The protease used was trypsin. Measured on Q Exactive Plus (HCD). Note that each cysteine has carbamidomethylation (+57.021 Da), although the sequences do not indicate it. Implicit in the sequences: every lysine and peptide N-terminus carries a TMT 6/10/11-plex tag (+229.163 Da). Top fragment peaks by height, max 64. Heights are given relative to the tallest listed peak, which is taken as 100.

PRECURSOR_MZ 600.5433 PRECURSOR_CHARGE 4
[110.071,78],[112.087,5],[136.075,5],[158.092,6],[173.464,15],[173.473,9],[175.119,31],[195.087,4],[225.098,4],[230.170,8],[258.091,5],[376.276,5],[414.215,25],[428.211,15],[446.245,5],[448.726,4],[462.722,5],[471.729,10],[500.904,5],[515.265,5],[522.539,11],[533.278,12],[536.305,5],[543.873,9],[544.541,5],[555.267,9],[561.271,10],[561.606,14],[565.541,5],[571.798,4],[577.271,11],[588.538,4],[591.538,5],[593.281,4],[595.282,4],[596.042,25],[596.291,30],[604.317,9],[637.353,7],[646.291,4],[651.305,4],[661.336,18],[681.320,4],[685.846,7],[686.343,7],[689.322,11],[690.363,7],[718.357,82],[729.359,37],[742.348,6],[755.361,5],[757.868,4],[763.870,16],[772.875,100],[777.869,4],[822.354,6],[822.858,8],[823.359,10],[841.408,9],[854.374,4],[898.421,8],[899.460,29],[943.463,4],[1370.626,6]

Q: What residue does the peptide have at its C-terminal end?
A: Arginine, symbol R.

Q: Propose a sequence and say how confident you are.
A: ESSAGGHSSNNSRPISPSAGDR (99%)

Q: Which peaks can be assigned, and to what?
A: {"y_15++": 772.875, "b_6+": 718.357, "H immonium": 110.071, "y_14++": 729.359, "y_1+": 175.119, "prec-NH3++++": 596.291, "y_9+": 899.460, "prec-H2O++++": 596.042, "b_5+": 661.336, "y_15-H2O++": 763.870, "b_7++": 428.211, "y_16+++ isotope": 561.606, "b_3+": 533.278, "y_7+": 689.322, "b_8++": 471.729, "y_16+++": 561.271, "y_16++": 841.408, "b_4+": 604.317, "intact tag": 230.170, "y_18++": 898.421, "a_6+": 690.363, "y_13++ isotope": 686.343, "y_13++": 685.846, "b_21+++": 742.348, "y_1-NH3+": 158.092, "b_3-H2O+": 515.265, "b_8-H2O++": 462.722, "b_13+++": 500.904, "b_2+": 446.245, "R-NH3 immonium": 112.087, "int GH": 195.087, "y_11++": 571.798, "int HS": 225.098}